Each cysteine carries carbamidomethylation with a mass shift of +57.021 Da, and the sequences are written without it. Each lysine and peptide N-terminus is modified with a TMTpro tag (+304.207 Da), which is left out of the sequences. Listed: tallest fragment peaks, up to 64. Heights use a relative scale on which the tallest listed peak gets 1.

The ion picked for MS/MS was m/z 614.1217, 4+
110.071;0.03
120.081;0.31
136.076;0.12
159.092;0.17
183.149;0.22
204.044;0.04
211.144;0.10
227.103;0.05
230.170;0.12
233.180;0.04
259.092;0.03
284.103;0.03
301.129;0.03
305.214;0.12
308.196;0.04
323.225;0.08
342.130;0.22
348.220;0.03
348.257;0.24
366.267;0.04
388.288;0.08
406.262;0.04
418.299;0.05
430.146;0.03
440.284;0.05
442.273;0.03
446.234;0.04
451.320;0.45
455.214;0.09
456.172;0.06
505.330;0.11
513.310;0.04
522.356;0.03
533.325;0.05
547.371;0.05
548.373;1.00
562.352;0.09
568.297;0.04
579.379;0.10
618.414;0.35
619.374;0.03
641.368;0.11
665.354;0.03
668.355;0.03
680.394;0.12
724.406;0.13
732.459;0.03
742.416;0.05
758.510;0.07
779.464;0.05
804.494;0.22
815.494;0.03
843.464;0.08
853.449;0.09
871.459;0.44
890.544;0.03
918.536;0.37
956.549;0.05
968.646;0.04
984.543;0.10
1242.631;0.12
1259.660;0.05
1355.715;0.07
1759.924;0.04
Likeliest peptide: TVLWNPEDLIPLPIPK
Probability: 99%
PTMs: only the fixed ones
Elemental formula: C105[13C]14H191N21[15N]4O29
Error: -0.6 ppm
Intensity explained: 57%
Residues whose order the peaks leave open: P6-D8, P11-L12, P13-I14
Peak assignments: 451.320 is y1 | 548.373 is y2 | 758.510 is y4 | 968.646 is y6 | 406.262 is b1 | 505.330 is b2 | 618.414 is b3 | 804.494 is b4 | 918.536 is b5 | 1259.660 is b8 | 1242.631 is b8-NH3 | 1355.715 is b9-NH3 | 890.544 is a5 | 183.149 is int IP-CO | 211.144 is int IP | 227.103 is int PE | 301.129 is int WN | 308.196 is int PLP | 342.130 is int PED | 455.214 is int PEDL | 456.172 is int NPED | 568.297 is int PEDLI | 665.354 is int PEDLIP | 159.092 is immonium W | 305.214 is cleaved tag

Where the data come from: Organism: Rattus norvegicus. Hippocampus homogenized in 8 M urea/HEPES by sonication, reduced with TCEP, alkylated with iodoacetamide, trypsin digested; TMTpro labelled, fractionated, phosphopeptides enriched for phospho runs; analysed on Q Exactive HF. Conditions of this sample: material: hippocampus; time: young adult (8 weeks old at start); tmt mix: ethanol gavage and water gavage rats; fraction: 16. Protease: trypsin. Instrument: Q Exactive HF.